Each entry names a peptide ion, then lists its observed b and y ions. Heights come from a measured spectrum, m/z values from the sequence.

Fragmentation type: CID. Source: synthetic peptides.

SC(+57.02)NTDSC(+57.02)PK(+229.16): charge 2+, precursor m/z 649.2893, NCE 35
1050.509(80) y7; 936.466(90) y6;
922.303(10) b8; 835.418(160) y5;
825.250(200) b7; 720.391(270) y4;
665.220(50) b6; 633.359(270) y3;
605.773(60) y8++; 578.188(160) b5;
525.758(120) y7++; 473.328(1000) y2;
468.737(20) y6++; 463.161(60) b4;
418.213(20) y5++; 376.276(70) y1;
362.113(20) b3; 248.070(70) b2

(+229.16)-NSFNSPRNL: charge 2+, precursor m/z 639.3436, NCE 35
934.474(240) y8; 876.441(10) b6;
847.442(140) y7; 779.389(580) b5;
700.374(100) y6; 692.357(300) b4;
586.331(110) y5; 578.314(150) b3;
573.796(1000) b8++; 516.775(560) b7++;
499.299(220) y4; 431.245(100) b2;
350.690(40) y6++; 344.213(130) b1;
246.145(10) y2

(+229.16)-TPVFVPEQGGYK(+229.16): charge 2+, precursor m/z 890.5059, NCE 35
1449.794(330) y11; 1404.736(60) b11;
1253.673(110) y9; 1184.651(10) b9;
1127.630(30) b8; 1106.604(140) y8;
1007.536(1000) y7; 999.571(60) b7;
910.483(20) y6; 870.529(10) b6;
781.441(90) y5; 773.476(520) b5;
725.401(70) y11++; 676.874(20) y10++;
674.407(310) b4; 653.382(90) y4;
596.361(30) y3; 553.806(10) y8++;
539.339(20) y2; 527.339(80) b3;
504.272(30) y7++; 376.276(80) y1;
331.218(170) b1

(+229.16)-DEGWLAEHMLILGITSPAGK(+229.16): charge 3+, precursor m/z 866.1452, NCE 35
1298.824(30) y11; 1185.740(90) y10;
1167.563(40) b8; 1126.619(20) y19++;
1111.080(40) b19++; 1082.569(80) b18++;
1072.656(190) y9; 1062.098(20) y18++;
1047.051(20) b17++; 1033.587(20) y17++;
1030.504(20) b7; 998.524(480) b16++;
959.572(470) y8; 955.008(610) b15++;
940.547(10) y16++; 904.484(820) b14++;
902.551(170) y7; 901.462(10) b6;
847.942(940) b13++; 830.425(30) b5;
819.432(750) b12++; 789.467(540) y6;
762.890(700) b11++; 717.341(60) b4;
715.436(50) y12++; 706.348(380) b10++;
688.419(520) y5; 649.805(150) b9++;
601.387(1000) y4; 584.285(60) b8++;
536.832(10) y9++; 531.261(20) b3;
504.334(30) y3; 474.240(20) b2;
433.297(50) y2; 376.276(130) y1;
345.197(50) b1; 301.197(10) y4++

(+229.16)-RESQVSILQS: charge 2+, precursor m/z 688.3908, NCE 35
1142.673(120) b8; 1029.589(110) b7;
916.505(40) b6; 829.473(60) b5;
730.405(30) b4; 646.377(20) y6;
635.869(1000) b9++; 602.346(30) b3;
571.840(440) b8++; 515.314(280) b2;
460.277(30) y4; 458.756(140) b6++;
415.240(30) b5++; 386.271(20) b1;
347.193(20) y3; 234.108(10) y2

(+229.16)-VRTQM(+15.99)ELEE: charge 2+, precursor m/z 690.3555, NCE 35
1232.651(20) b8; 1103.608(80) b7;
1051.472(20) y8; 990.524(30) b6;
861.481(30) b5; 714.446(40) b4;
666.265(30) y5; 616.829(1000) b8++;
586.387(30) b3; 552.308(200) b7++;
526.240(10) y8++; 519.230(20) y4;
495.766(250) b6++; 485.340(30) b2;
431.244(20) b5++; 390.187(20) y3;
329.239(10) b1; 277.103(30) y2